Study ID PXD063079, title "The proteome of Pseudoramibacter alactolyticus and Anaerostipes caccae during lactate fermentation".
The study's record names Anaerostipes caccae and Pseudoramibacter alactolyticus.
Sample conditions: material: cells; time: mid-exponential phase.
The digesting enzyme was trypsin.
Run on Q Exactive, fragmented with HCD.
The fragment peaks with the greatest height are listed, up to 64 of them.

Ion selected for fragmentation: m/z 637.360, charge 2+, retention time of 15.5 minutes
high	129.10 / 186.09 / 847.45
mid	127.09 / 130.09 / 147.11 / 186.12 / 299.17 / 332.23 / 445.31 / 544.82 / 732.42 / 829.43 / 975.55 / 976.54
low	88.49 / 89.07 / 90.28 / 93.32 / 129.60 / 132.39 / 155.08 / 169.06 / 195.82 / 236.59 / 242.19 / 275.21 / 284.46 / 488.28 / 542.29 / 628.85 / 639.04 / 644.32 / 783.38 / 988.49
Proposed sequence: ANIKN[Deamidated]GTELGKK 99%
Modifications: deamidation on N5
Backbone bonds with an ion: 8 of 11
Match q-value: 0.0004
From protein: Adenylate kinase (adk, B0MGV8)
Position in protein: 37-48
Order not shown by the fragments: A1-N2, G6-E8
Fragment ions:
y1	147.11
y2	275.21
y3	332.23
y4	445.31
y7	732.42
y8	847.45
y9	975.55
y9++	488.28
y10++	544.82
b2	186.09
b3	299.17
b5	542.29
y1-H2O	129.10
y1-NH3	130.09
b2-NH3	169.06
parent-NH3++	628.85
int. GK	186.12
int. IK	242.19